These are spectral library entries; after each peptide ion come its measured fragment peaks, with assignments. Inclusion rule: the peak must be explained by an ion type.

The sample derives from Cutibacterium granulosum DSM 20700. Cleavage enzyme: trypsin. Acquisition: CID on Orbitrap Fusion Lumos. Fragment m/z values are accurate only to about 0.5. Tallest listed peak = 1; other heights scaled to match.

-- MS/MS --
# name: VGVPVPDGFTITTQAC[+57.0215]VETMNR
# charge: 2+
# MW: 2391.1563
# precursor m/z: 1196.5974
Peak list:
- 1069.30 / 1.000 <y19^2+>
- 971.28 / 0.909 <y17^2+>
- 1940.96 / 0.805 <y17>
- 1310.73 / 0.503 <y11>
- 1108.56 / 0.372 <y9>
- 1524.86 / 0.330 <y13>
- 1942.00 / 0.317 <y17 isotope>
- 1729.05 / 0.256 <y15>
- 1311.64 / 0.230 <y11 isotope>
- 909.50 / 0.199 <y7>
- 1729.97 / 0.178 <y15 isotope>
- 1525.78 / 0.158 <y13 isotope>
- 1423.72 / 0.136 <y12>
- 749.44 / 0.132 <y6>
- 865.01 / 0.129 <y15^2+>
- 1109.43 / 0.129 <y9 isotope>
- 1187.48 / 0.121 <precursor-H2O^2+>
- 650.40 / 0.112 <y5>
- 868.44 / 0.112 <b9>
Confidence: good, 90%

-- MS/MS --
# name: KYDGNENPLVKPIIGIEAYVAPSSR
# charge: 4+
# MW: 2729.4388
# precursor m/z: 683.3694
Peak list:
- 446.30 / 1.000 <y4>
- 517.30 / 0.785 <y5>
- 739.09 / 0.765 <b20^3+>
- 616.41 / 0.479 <y6>
- 706.02 / 0.340 <b19^3+>
- 651.63 / 0.309 <b18^3+>
- 762.47 / 0.236 <y7-NH3 or b21^3+>
- 779.50 / 0.201 <y7>
- 518.26 / 0.199 <y5 isotope>
- 976.56 / 0.178 <b18^2+>
- 627.99 / 0.177 <b17^3+>
- 447.26 / 0.176 <y4 isotope>
- 1058.33 / 0.150 <b19^2+>
- 941.29 / 0.121 <b17^2+>
- 617.41 / 0.120 <y6 isotope>
- 820.13 / 0.094 <b15^2+>
- 876.76 / 0.093 <b16^2+>
- 584.78 / 0.088 <b16^3+>
- 780.48 / 0.077 <y7 isotope>
- 578.47 / 0.048 <b5>
Confidence: firm, 99%

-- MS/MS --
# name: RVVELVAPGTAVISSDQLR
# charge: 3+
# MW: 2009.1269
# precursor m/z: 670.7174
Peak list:
- 653.71 / 1.000 <b13^2+>
- 705.41 / 0.920 <y6>
- 597.12 / 0.816 <b12^2+>
- 618.34 / 0.738 <y5>
- 818.50 / 0.579 <y7>
- 918.83 / 0.503 <b18^2+>
- 767.52 / 0.493 <b7>
- 696.84 / 0.481 <b14^2+>
- 538.52 / 0.462 <b11-H2O^2+>
- 531.36 / 0.433 <y4>
- 706.42 / 0.313 <y6 isotope>
- 547.53 / 0.313 <b11^2+>
- 819.46 / 0.247 <y7 isotope>
- 622.45 / 0.226 <y12^2+>
- 619.38 / 0.211 <y5 isotope>
- 768.50 / 0.208 <b7 isotope>
- 613.51 / 0.195 <y12-H2O^2+>
- 917.58 / 0.189 <y8>
- 862.33 / 0.183 <b17^2+>
- 798.19 / 0.172 <b16^2+>
- 731.63 / 0.164 <b15-H2O^2+>
- 740.78 / 0.151 <b15^2+>
- 532.45 / 0.140 <y4 isotope>
- 588.11 / 0.114 <b12-H2O^2+>
- 416.34 / 0.085 <y3>
- 1093.71 / 0.081 <b11>
- 899.61 / 0.080 <y8-H2O>
- 1192.81 / 0.076 <b12>
- 459.43 / 0.074 <y8^2+>
- 836.57 / 0.073 <a8>
- 288.12 / 0.070 <y2>
Confidence: firm, 99%

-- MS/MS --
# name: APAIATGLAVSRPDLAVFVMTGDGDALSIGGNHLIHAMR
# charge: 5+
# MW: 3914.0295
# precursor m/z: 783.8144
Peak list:
- 917.73 / 1.000 <y18^2+>
- 876.32 / 0.587 <b18^2+>
- 802.79 / 0.560 <b17^2+ or y15^2+>
- 925.96 / 0.474 <b19^2+>
- 968.22 / 0.365 <y19^2+>
- 991.57 / 0.355 <y8>
- 717.43 / 0.354 <b15^2+>
- 889.19 / 0.343 <y17^2+>
- 831.62 / 0.233 <y16^2+>
- 753.05 / 0.207 <b16^2+>
- 695.35 / 0.169 <b8>
- 689.54 / 0.138 <y20^3+>
- 353.12 / 0.108 <b4>
- 1032.66 / 0.103 <b21-H2O^2+>
- 1083.51 / 0.088 <y21^2+>
- 766.27 / 0.086 <b9>
- 865.58 / 0.086 <b10>
- 653.30 / 0.085 <y12^2+>
- 1041.55 / 0.080 <b21^2+>
- 771.54 / 0.076 <y22^3+>
- 1108.71 / 0.073 <b12>
- 514.40 / 0.071 <y4>
- 992.52 / 0.070 <y8 isotope>
Confidence: firm, 99%